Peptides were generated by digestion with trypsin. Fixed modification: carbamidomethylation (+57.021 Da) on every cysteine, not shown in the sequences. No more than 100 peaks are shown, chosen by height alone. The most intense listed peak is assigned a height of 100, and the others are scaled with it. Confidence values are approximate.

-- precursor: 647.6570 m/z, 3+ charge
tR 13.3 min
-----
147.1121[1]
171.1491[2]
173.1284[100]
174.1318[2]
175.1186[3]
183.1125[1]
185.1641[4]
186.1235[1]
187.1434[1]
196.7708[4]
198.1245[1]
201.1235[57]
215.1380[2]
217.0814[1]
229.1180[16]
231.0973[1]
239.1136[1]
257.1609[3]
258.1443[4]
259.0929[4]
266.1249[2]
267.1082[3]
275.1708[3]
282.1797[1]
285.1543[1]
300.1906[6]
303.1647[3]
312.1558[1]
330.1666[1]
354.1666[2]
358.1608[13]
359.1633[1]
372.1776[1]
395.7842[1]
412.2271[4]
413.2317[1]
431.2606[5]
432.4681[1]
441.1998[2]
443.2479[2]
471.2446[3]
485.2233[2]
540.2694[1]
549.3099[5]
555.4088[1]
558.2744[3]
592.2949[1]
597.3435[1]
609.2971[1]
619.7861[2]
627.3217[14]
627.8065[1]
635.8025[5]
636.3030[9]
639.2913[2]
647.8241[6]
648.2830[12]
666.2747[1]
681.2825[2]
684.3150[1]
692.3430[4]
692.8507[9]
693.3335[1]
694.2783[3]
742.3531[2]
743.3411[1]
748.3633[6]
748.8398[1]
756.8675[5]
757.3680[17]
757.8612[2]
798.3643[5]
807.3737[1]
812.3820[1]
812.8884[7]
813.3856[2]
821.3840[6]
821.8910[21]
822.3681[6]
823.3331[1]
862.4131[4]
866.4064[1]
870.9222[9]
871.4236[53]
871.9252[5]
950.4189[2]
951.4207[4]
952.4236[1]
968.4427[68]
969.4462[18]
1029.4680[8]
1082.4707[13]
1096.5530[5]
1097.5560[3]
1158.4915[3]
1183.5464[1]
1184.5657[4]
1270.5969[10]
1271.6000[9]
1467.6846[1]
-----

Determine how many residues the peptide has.
17 residues long.

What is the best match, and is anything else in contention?
TVVEEISSKPEDSQHQK - 0.99

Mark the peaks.
147.1121 = y1, 275.1708 = y2, 412.2271 = y3, 627.3217 = y5, 742.3531 = y6, 968.4427 = y8, 1096.5530 = y9, 592.2949 = y10(2+), 1270.5969 = y11, 635.8025 = y11(2+), 692.3430 = y12(2+), 756.8675 = y13(2+), 821.3840 = y14(2+), 870.9222 = y15(2+), 201.1235 = b2, 300.1906 = b3, 558.2744 = b5, 257.1609 = y2-H2O, 258.1443 = y2-NH3, 950.4189 = y8-H2O, 951.4207 = y8-NH3, 748.3633 = y13-NH3(2+), 812.3820 = y14-H2O(2+), 812.8884 = y14-NH3(2+), 862.4131 = y15-NH3(2+), 183.1125 = b2-H2O, 282.1797 = b3-H2O, 540.2694 = b5-H2O, 173.1284 = a2, 229.1180 = VE internal, 231.0973 = EE-CO internal, 259.0929 = EE internal, 266.1249 = QH internal, 285.1543 = SSK-H2O internal, 303.1647 = SSK internal, 312.1558 = EIS-H2O internal, 330.1666 = EIS internal, 354.1666 = EEI-H2O internal, 358.1608 = VEE internal, 372.1776 = EEI internal, 471.2446 = VEEI internal, 694.2783 = PEDSQH internal, 174.1318 = a2+i, 359.1633 = VEE internal+i, 413.2317 = y3+i, 813.3856 = y14-NH3(2+)+i, 952.4236 = y8-NH3+i, 969.4462 = y8+i, 1097.5560 = y9+i, 1271.6000 = y11+i

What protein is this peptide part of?
AMP-activated protein kinase glycogen-binding domain-containing protein (SMACR_07073, A0A8S8ZLW7), residues 285 to 301.

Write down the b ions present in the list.
b2, b3 and b5.

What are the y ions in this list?
y1, y2, y3, y5, y6, y8, y9, y10, y11, y12, y13, y14 and y15.

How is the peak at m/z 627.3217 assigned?
The peak at m/z 627.3217 comes from y5, that is, the last 5 residues (SQHQK), charge 1+.